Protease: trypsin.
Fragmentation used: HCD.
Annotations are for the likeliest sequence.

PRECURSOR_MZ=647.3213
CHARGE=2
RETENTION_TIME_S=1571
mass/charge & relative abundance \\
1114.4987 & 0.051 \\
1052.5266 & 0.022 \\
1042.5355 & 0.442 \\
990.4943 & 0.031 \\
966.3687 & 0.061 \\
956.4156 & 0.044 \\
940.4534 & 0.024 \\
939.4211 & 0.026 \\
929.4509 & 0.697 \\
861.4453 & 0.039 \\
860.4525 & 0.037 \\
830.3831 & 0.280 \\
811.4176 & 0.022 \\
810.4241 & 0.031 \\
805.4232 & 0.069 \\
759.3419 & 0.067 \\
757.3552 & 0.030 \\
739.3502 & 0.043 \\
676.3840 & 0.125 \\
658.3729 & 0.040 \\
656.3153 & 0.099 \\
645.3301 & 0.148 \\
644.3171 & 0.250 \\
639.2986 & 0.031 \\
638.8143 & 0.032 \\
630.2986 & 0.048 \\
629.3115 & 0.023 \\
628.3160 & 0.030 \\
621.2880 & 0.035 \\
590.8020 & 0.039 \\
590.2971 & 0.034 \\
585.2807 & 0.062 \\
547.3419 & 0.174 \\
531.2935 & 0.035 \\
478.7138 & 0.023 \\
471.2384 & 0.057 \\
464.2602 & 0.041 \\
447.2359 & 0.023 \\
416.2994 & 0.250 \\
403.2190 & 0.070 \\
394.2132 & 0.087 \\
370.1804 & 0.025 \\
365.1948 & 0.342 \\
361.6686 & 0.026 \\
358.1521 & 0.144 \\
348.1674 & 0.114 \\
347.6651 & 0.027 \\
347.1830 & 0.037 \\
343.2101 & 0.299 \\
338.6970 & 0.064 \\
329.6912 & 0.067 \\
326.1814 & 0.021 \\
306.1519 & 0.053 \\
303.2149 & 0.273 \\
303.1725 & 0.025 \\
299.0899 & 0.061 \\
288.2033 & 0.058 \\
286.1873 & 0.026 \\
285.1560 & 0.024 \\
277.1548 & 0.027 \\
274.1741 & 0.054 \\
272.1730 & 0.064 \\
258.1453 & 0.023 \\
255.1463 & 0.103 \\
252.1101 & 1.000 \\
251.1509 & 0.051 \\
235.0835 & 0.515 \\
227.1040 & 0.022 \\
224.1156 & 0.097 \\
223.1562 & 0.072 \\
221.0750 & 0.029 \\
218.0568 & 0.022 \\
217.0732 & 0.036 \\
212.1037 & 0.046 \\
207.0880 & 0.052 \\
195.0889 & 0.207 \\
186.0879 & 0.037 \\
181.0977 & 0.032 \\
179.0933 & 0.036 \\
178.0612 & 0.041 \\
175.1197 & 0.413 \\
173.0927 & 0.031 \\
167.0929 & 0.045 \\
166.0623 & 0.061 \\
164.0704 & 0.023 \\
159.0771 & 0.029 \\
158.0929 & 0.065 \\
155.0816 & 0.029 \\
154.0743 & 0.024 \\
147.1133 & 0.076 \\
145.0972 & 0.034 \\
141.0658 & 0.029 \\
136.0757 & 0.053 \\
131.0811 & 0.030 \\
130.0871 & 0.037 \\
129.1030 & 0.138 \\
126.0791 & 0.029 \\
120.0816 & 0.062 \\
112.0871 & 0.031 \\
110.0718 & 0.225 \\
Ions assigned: 175.1197 (y1), 272.1730 (y2), 343.2101 (y3), 644.3171 (y5), 759.3419 (y6), 830.3831 (y7), 929.4509 (y8), 1042.5355 (y9), 590.2971 (y10^2), 252.1101 (b2), 365.1948 (b3), 464.2602 (b4), 158.0929 (y1-17), 255.1463 (y2-17), 326.1814 (y3-17), 235.0835 (b2-17), 347.1830 (b3-18), 348.1674 (b3-17), 447.2359 (b4-17), 224.1156 (a2), 638.8143 (p-17^2), 223.1562 (int(HI-28)), 251.1509 (int(HI)), 110.0718 (Imm-H), 112.0871 (Imm-R-17), 590.8020 (y10^2+i)
What it could be:
* NHIVADWDAPR: very strong, 99%
Mods: none